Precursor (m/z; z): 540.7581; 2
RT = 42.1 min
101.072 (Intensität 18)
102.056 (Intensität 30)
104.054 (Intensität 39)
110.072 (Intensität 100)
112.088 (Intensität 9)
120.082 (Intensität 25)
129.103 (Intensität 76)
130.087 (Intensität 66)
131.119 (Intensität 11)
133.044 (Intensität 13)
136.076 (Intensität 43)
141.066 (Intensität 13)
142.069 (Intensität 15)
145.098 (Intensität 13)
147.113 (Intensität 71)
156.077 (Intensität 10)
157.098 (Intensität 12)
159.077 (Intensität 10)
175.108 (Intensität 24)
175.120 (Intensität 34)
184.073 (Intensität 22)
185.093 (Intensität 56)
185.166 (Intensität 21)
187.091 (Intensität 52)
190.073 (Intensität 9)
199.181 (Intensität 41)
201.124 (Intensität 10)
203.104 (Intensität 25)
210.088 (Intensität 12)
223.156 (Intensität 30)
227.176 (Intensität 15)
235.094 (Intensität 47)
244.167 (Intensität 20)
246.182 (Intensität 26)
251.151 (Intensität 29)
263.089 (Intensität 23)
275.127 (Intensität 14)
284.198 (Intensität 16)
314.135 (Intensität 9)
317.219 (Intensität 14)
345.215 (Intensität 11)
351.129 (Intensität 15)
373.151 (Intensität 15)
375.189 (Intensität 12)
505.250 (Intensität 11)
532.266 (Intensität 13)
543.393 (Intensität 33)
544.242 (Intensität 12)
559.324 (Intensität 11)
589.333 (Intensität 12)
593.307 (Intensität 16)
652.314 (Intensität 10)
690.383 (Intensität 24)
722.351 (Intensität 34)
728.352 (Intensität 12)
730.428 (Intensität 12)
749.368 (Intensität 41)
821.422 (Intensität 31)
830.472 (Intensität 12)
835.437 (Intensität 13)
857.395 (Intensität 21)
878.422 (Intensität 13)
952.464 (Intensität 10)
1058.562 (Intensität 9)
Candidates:
  TTEPFC(+57.02)TPK	very strong, 99%
Modified residues: carbamidomethylation on C6; Molecular formula: C47H73N11O16S; Monoisotopic mass: 1079.4957 Da; Error: +5.5 ppm; Bonds covered: 7 of 8; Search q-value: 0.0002; From protein: Uncharacterized protein (CAALFM_C202170WA, A0A1D8PGJ8); Organism: Candida albicans; Residues the ladder does not order: none
Peak assignments: 102.056: Imm-E, 120.082: Imm-F, 129.103: y1-H2O+, 130.087: y1-NH3+, 133.044: Imm-C(cam), 147.113: y1+, 175.108: a2+, 185.093: b2-H2O+, 203.104: b2+, 244.167: y2+, 314.135: b3-H2O+, 345.215: y3+, 375.189: y6++, 505.250: y4+, 652.314: y5+, 749.368: y6+

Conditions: The specimen is from Candida albicans. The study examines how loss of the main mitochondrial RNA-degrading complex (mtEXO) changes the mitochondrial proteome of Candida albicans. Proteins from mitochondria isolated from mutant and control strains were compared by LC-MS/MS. The digest was prepared with trypsin. Fragmentation: HCD; instrument: LTQ Orbitrap Elite.